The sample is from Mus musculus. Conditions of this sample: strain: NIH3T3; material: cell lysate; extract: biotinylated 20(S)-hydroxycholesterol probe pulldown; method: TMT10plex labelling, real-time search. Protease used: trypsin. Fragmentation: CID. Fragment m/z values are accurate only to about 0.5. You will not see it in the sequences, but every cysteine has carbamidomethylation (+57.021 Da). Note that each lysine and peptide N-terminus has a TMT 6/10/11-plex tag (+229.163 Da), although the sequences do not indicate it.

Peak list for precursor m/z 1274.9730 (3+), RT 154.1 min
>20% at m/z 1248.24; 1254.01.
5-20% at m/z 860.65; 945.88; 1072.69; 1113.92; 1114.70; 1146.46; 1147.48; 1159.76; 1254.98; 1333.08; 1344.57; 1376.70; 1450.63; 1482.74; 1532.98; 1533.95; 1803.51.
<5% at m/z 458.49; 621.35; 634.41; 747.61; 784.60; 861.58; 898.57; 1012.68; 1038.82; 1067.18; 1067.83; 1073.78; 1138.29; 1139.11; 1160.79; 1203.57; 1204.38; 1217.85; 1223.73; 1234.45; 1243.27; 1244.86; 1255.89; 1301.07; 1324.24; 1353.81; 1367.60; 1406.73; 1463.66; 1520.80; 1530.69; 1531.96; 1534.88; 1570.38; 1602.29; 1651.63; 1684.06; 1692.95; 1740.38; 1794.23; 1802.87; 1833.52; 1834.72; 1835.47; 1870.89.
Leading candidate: DIYYNNM[+15.9949]EEICGGEKPYLSPDILEEK
Est. probability: 0.99
PTMs: oxidation on M7 | Chemical formula: C161[13C]12H267N34[15N]3O55S2 | Theoretical neutral mass: 3821.8988 Da | Mass error: -0.4 ppm | Cleavages seen: 13 of 25 | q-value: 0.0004 | Organism: Mus musculus | Order not shown by the fragments: D1-I2, M7-C11, G12-E14, P16-L18, P20-D21, E24-K26
Assignments: b(2) 458.49; b(3) 621.35; y(3) 634.41; y(4) 747.61; b(4) 784.60; y(5) 860.65; y(5) isotope 861.58; b(5) 898.57; y(12)^2+ 945.88; b(6) 1012.68; y(15)^2+ 1067.18; y(7) 1072.69; y(7) isotope 1073.78; b(15)^2+ 1146.46; y(8) 1159.76; y(8) isotope 1160.79; y(11) 1532.98; y(11) isotope 1533.95